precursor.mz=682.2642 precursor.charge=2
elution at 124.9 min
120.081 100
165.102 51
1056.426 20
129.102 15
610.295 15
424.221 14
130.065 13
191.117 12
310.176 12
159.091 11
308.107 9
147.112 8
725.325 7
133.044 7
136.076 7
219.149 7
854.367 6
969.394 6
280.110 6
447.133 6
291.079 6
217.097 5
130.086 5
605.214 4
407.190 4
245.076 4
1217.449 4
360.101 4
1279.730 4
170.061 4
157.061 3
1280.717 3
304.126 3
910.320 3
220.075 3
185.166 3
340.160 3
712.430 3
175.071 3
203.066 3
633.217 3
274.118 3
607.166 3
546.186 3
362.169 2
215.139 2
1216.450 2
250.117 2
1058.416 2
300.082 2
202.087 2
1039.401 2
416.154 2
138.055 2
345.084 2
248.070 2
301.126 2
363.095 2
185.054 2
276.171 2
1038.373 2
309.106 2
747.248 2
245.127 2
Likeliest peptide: FC[+57.0215]SDEDWNYK 99%
Calculated monoisotopic mass: 1362.5187 Da
Matched intensity: 64%
Backbone bonds with an ion: 9 of 9
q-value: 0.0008
Species: Homo sapiens
Neutral mass: 1362.514 Da
Cleavage: one end was not made by the enzyme
Order not shown by the fragments: none
Annotation: 120.08 F immonium | 1056.43 y8 | 129.10 y1-H2O | 610.30 y4 | 424.22 y3 | 310.18 y2 | 159.09 W immonium | 308.11 b2 | 147.11 y1 | 725.33 y5 | 133.04 C(cam) immonium | 136.08 Y immonium | 854.37 y6 | 969.39 y7 | 280.11 a2 | 447.13 int SDED | 130.09 y1-NH3 | 407.19 y3-NH3 | 245.08 int DE | 360.10 int DED | 220.08 int C[+57.0215]S-CO | 175.07 int SD-CO | 203.07 int SD | 546.19 int DEDW | 1216.45 y9 | 1039.40 y8-NH3 | 416.15 int DWN | 345.08 int C[+57.0215]SD-H2O | 248.07 int C[+57.0215]S | 363.10 int C[+57.0215]SD | 185.05 int SD-H2O

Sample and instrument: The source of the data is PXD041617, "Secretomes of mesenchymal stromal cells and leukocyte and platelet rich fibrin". The sample analysed here came from Homo sapiens. Recorded for this sample: material: L-PRF conditioned medium; extract: conditioned medium, 3 kDa ultrafiltration. The proteins had been digested by trypsin. Spectra were acquired by HCD fragmentation; the instrument was LTQ Orbitrap Elite.